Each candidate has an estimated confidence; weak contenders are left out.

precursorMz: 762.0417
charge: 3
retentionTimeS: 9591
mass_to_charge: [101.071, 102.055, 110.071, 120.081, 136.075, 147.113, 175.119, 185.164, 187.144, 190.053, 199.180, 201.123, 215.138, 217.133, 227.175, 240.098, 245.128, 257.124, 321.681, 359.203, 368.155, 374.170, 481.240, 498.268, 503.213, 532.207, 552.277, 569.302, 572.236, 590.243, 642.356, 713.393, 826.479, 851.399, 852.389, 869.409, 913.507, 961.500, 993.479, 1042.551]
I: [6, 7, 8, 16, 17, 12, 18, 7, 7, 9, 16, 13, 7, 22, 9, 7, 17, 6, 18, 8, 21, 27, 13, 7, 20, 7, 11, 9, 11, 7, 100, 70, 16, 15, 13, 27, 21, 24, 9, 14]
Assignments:
m/z 175.119: y1 +R
m/z 642.356: y5
m/z 321.681: y5 2+
m/z 713.393: y6 +A
m/z 826.479: y7 +L
m/z 913.507: y8 +S
m/z 1042.551: y9 +E
m/z 257.124: b2 +QQ
m/z 498.268: b4 +QL
m/z 569.302: b5 +A
m/z 869.409: b9
m/z 240.098: b2-NH3
m/z 368.155: b3-NH3
m/z 481.240: b4-NH3
m/z 552.277: b5-NH3
m/z 851.399: b9-H2O
m/z 852.389: b9-NH3
m/z 101.071: a1
m/z 201.123: internal SL
m/z 217.133: internal PF-CO
m/z 245.128: internal PF
m/z 374.170: internal PFE
m/z 503.213: internal PFEE
m/z 590.243: internal PFEES
m/z 102.055: Imm-E
m/z 120.081: Imm-F
Top hit: QQQLAGN(+0.98)GAPFEESLAPLQER
Reliability: almost certain
Other contenders: nothing close
Modifications: deamidation on N7 | Formula: C98H154N28O35 | Calculated mass: 2283.1131 Da | Bonds covered: 10 of 20 | Species: Homo sapiens | Measured neutral mass: 2283.103 Da | Order taken from the database: Q3-L4, G6-A9, P10-E12, P17-E20

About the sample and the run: The analysed material came from Homo sapiens. Conditions of this sample: material: colorectal tissue, microdissected cells (FFPE); clinical group: adenoma. Enzymatic digestion was performed using trypsin. Spectra were acquired by HCD fragmentation.